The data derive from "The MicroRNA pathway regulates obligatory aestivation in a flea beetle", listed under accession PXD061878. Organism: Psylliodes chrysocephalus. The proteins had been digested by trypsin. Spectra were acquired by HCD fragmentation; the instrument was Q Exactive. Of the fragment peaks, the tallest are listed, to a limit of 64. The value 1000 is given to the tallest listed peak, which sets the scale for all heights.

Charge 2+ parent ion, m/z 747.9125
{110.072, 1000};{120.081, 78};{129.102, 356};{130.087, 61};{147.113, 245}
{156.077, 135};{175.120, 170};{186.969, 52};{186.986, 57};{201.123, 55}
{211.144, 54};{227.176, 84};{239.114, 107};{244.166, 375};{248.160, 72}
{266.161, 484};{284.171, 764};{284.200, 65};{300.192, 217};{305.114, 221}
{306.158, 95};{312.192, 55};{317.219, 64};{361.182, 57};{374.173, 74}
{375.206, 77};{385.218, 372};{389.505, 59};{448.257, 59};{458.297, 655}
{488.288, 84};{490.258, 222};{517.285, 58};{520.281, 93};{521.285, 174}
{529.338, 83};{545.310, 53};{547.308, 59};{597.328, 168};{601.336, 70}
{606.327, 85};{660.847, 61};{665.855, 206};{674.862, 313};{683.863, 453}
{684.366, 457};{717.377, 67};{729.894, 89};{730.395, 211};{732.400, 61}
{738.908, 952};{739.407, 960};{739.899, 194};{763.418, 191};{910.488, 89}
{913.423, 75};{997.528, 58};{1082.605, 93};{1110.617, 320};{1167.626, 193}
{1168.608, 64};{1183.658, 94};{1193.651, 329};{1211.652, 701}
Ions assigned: 110.072 [H immonium], 120.081 [F immonium], 129.102 [y1-H2O], 130.087 [y1-NH3], 147.113 [y1], 201.123 [int. SL], 239.114 [int. TH], 266.161 [y2-H2O], 284.171 [y2], 385.218 [y3], 490.258 [b9-H2O 2+], 597.328 [b11-H2O 2+], 606.327 [b11 2+], 660.847 [y12-H2O 2+], 665.855 [b12-H2O 2+], 674.862 [b12 2+], 732.400 [y6], 738.908 [precursor-H2O 2+], 739.407 [precursor-NH3 2+], 763.418 [b7], 910.488 [b8], 997.528 [b9], 1082.605 [a10], 1110.617 [b10], 1183.658 [a11], 1193.651 [b11-H2O], 1211.652 [b11]
Putative peptide: RGHEIAVFSLTHK, high
Modified residues: none; Formula: C67H107N21O18; Calculated mass: 1493.8103 Da; Precursor mass error: +0.1 ppm; From protein: Chitin-binding type-2 domain-containing protein (PSYICH_LOCUS18, A0A9P0CEG6); Species: Psylliodes chrysocephalus